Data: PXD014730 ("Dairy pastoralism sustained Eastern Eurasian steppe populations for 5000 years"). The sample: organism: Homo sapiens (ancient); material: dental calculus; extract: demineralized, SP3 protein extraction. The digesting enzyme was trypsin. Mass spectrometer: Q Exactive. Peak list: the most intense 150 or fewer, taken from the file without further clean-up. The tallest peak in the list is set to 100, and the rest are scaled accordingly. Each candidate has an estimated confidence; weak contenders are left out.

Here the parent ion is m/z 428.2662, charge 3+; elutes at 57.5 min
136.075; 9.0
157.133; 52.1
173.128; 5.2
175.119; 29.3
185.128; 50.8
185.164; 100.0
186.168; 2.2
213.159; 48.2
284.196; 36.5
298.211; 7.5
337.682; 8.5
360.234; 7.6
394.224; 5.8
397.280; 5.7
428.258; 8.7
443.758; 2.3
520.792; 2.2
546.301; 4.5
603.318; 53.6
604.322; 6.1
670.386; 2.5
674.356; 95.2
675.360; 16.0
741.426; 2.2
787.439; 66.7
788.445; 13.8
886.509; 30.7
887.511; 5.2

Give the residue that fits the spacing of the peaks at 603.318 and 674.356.
For a gap of 71.038, the match is alanine (A), with residue mass 71.037.

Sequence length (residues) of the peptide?
13 residues.

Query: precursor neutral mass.
Applying (m/z − 1.00728) × 3 yields 1281.777 Da.

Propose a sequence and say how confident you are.
VLAIVLAGGEGKR
Certainty: very high

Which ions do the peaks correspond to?
157.133: internal LA-CO; 175.119: y1; 185.128: internal LA; 185.164: a2; 186.168: a2 iso1; 213.159: b2; 284.196: b3; 298.211: internal LAI; 337.682: y7^2; 360.234: y3; 394.224: y8^2; 397.280: b4; 443.758: y9^2; 546.301: y5; 603.318: y6; 604.322: y6 iso1; 674.356: y7; 675.360: y7 iso1; 787.439: y8; 788.445: y8 iso1; 886.509: y9; 887.511: y9 iso1

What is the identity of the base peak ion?
m/z 185.164 corresponds to a2, i.e. the first 2 residues (VL), charge 1+, minus CO.